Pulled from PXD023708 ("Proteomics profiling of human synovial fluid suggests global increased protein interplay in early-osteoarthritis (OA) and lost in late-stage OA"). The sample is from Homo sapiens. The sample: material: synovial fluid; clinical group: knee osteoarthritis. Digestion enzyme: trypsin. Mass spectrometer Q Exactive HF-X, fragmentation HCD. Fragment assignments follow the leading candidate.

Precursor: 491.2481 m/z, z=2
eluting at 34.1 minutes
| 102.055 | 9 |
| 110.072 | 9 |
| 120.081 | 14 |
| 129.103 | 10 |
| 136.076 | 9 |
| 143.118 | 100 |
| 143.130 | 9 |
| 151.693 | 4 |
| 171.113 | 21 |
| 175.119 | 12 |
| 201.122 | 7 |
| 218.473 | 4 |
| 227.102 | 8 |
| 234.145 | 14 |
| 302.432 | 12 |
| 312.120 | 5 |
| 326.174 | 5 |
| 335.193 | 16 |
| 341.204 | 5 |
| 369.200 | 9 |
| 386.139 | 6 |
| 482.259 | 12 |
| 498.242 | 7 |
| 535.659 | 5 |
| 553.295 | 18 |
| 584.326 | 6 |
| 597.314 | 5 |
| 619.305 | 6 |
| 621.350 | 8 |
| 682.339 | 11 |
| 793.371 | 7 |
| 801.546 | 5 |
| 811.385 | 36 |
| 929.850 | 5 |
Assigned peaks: y2 at 234.15, y3 at 335.19, y4 at 482.26, y5 at 553.30, y6 at 682.34, y7 at 811.39, b2 at 171.11, y1-H2O at 129.10, y7-H2O at 793.37, a2 at 143.12, Imm-E at 102.06, Imm-F at 120.08
Rank 1: GIEEAFTSK
Estimated confidence: high
Alternative assignments: none found
Formula: C43H68N10O16 | Error: +0.2 ppm | Backbone bonds with an ion: 6 of 8 | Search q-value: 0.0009 | From protein: Alpha-1-antichymotrypsin (SERPINA3, P01011) | Residues: 332-340 | Termini: one end was not made by the enzyme